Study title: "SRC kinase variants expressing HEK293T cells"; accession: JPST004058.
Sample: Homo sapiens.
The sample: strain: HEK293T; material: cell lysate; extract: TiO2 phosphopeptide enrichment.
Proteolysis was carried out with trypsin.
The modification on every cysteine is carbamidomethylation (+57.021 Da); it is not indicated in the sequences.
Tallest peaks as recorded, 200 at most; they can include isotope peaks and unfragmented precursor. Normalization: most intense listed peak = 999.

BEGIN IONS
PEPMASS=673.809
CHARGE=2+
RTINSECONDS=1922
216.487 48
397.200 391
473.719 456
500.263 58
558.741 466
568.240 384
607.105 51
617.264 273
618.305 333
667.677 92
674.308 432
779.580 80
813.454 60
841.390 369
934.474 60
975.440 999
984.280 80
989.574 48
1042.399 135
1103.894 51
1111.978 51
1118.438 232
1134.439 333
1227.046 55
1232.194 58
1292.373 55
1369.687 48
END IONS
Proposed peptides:
* LVCDEIY[Phospho]NIK [uncertain, 60%]
* other [uncertain, 40%]
Neutral mass: 1345.603 Da
Fragment assignments:
- y8, 1134.439
- b5, 617.264
- y6-H2O, 841.390